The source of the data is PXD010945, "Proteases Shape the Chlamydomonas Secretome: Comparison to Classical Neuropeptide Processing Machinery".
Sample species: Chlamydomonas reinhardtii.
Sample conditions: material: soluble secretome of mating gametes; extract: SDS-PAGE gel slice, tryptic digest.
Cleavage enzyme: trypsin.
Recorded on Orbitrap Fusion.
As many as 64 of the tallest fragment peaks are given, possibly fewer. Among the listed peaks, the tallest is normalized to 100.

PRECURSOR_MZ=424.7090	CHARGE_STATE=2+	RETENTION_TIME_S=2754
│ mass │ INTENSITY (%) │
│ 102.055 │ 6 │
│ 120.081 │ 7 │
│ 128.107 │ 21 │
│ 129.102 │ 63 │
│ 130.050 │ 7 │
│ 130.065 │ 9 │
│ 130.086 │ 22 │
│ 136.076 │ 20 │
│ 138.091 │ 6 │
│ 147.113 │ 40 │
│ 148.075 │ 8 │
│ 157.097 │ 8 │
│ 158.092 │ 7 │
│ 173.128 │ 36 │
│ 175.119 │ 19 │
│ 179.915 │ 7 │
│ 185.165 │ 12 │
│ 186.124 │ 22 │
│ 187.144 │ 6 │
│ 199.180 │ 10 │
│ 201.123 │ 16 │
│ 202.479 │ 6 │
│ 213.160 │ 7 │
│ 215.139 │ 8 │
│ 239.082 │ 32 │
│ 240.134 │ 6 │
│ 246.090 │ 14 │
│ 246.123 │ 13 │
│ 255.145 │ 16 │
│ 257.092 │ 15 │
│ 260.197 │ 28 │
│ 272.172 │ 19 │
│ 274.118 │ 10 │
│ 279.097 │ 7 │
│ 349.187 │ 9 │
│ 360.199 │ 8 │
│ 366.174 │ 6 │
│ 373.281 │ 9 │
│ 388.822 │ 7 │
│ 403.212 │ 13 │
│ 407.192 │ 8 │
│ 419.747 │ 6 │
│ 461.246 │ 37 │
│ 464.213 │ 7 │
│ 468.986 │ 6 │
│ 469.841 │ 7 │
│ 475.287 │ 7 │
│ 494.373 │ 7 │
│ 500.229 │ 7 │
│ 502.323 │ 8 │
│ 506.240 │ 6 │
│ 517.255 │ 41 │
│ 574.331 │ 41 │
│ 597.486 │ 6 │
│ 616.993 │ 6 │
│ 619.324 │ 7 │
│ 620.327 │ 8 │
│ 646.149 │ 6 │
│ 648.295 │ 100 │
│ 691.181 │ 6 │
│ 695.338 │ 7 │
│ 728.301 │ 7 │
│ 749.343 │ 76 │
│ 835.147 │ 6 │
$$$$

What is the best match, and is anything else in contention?
VTMNMPR - very high, 99%

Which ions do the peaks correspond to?
y_5+ at 648.295 | y_6+ at 749.343 | y_4+ at 517.255 | a_2+ at 173.128 | y_2+ at 272.172 | y_1+ at 175.119 | y_2-NH3+ at 255.145 | b_2+ at 201.123 | y_3+ at 403.212 | y_4-NH3+ at 500.229 | y_1-NH3+ at 158.092 | y_6-H2O++ at 366.174

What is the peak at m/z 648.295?
The ion y_5+ gives the peak at m/z 648.295; it corresponds to the last 5 residues (MNMPR), charge 1+.